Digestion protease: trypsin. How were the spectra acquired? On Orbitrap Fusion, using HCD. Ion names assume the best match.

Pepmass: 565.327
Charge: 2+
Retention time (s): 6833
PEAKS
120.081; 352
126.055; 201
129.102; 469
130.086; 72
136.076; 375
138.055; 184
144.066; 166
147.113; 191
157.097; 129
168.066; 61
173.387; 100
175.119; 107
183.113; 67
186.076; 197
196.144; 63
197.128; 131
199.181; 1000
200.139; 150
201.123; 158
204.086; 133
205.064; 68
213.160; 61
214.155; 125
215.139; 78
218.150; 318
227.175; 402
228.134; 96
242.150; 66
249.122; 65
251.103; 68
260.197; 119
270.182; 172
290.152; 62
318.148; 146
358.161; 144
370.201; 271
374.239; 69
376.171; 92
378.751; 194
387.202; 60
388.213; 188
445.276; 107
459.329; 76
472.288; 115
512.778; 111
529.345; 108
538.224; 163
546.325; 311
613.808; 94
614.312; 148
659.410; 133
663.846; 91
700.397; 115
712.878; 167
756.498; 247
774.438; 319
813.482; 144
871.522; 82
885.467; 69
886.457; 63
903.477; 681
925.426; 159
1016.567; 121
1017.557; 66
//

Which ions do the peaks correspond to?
{"y1": 147.113, "y2": 260.197, "y3": 374.239, "y4": 445.276, "y5": 546.325, "y6": 659.410, "y7": 774.438, "y8": 903.477, "y9": 1016.567, "b2": 227.175, "y1-H2O": 129.102, "y1-NH3": 130.086, "y8-H2O": 885.467, "y8-NH3": 886.457, "a2": 199.181, "internal-LED": 358.161}

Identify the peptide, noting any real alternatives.
#1 LLEDITANLK (confidence 0.99)

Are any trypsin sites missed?
None.

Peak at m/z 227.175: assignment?
m/z 227.175 is b2: the first 2 residues (LL), charge 1+.